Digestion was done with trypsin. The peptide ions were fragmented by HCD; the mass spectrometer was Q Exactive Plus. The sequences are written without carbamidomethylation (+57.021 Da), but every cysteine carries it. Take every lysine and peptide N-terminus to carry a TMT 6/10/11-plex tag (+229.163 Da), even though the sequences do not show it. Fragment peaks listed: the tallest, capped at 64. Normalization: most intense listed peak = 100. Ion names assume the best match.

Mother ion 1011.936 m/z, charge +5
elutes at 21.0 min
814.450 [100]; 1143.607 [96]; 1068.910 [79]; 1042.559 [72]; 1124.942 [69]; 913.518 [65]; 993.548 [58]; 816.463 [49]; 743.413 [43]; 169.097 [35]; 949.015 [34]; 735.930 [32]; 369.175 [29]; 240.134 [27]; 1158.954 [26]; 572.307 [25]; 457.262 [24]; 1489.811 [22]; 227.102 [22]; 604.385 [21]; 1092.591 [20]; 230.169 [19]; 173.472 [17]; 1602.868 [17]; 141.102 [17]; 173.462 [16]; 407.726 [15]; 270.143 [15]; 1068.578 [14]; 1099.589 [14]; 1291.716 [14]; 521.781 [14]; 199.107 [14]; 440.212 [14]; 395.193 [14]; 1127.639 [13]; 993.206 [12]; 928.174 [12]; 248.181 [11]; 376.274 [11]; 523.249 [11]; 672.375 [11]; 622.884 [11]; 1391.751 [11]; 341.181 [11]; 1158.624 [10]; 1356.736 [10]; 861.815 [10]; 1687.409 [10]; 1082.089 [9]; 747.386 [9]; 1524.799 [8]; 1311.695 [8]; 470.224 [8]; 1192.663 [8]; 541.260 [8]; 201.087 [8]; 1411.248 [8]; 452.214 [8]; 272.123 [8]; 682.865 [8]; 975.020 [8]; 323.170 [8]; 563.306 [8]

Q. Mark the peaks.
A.
y1: 376.274
y3: 604.385
y5: 816.463
y7++: 622.884
y9++: 735.930
y13++: 949.015
y14++: 1127.639
y17++: 1291.716
y19++: 1391.751
y19+++: 928.174
y21++: 1489.811
y21+++: 993.548
y23++: 1602.868
y23+++: 1068.910
y24+++: 1092.591
y25+++: 1124.942
y26+++: 1158.624
b4: 672.375
b5: 743.413
b6: 814.450
b7: 913.518
b8: 1042.559
b9: 1143.607
b11: 1311.695
int(PA-CO): 141.102
int(PA): 169.097
int(TP): 199.107
int(EA): 201.087
int(PE): 227.102
int(PAA): 240.134
int(TPA): 270.143
int(EAA): 272.123
int(TPAA): 341.181
int(PAAE): 369.175
int(PAPE): 395.193
int(PAAEA): 440.212
int(PAAEAT): 541.260
intact tag: 230.169
y26+++ M+1: 1158.954

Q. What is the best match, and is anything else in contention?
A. LEEAAAVETPAAEATPAPEPVAEAQEKPAEEPEAKPDVEK, 0.99

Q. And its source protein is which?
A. Uncharacterized protein (CTHT_0025970, G0S697, Chaetomium thermophilum), residues 217 to 256.

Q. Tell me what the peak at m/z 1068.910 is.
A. The peak at m/z 1068.910 is the ion y23+++, which here means the last 23 residues (PEPVAEAQEKPAEEPEAKPDVEK), charge 3+.

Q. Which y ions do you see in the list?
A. y1, y3, y5, y7, y9, y13, y14, y17, y19, y21, y23, y24, y25 and y26.

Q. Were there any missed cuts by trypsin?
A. Zero missed sites.